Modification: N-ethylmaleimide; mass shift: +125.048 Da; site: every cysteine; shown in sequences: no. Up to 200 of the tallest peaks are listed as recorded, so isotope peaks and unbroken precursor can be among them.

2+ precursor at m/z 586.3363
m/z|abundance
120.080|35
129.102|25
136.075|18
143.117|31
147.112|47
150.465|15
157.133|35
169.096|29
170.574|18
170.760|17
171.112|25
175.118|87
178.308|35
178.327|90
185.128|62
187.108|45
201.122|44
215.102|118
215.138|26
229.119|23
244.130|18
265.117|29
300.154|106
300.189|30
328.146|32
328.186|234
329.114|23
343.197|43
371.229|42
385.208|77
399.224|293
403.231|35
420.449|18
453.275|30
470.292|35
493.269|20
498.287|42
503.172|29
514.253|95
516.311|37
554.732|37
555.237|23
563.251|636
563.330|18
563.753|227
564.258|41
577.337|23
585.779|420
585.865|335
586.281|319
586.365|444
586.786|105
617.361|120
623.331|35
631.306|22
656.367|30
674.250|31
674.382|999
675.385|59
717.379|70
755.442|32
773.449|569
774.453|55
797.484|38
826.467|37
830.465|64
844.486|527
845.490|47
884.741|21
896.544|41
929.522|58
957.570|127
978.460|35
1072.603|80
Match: VDIAVGTIVER 99%
Mods: none
Chemical formula: C51H90N14O17
Theoretical neutral mass: 1170.6608 Da
Precursor error: -2.4 ppm
Backbone bonds with an ion: 9 of 10
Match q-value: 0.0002
Precursor neutral mass: 1170.658 Da
Order not shown by the fragments: V9-E10
Fragment ions: y1 175.118; y3 403.231; y4 516.311; y5 617.361; y6 674.382; y7 773.449; y8 844.486; y9 957.570; y10 1072.603; b2 215.102; b3 328.186; b4 399.224; b5 498.287; b7 656.367; y7-H2O 755.442; y8-H2O 826.467; a2 187.108; a3 300.189; a4 371.229; precursor-H2O++ 577.337; internal-AV-CO 143.117; internal-IA-CO 157.133; internal-AV 171.112; internal-IA 185.128; internal-DI-CO 201.122; internal-TI 215.138; internal-DI 229.119; internal-DIA 300.154; y6 isotope 675.385; y7 isotope 774.453; y8 isotope 845.490
Another precursor seems to contribute: SGVVLAALADEK/2 at m/z 586.83, with y1 147.112; b3 244.130; b4 343.197; y7 717.379; y8 830.465; y9 929.522

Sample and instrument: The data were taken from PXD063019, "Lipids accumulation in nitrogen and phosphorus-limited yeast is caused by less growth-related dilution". The study's record names Yarrowia lipolytica and Rhodotorula toruloides. Experimental condition: strain: IFO0880; material: cells; method: label-free data-dependent acquisition, Orbitrap Fusion Lumos. enzyme=trypsin. Fragmentation technique: HCD.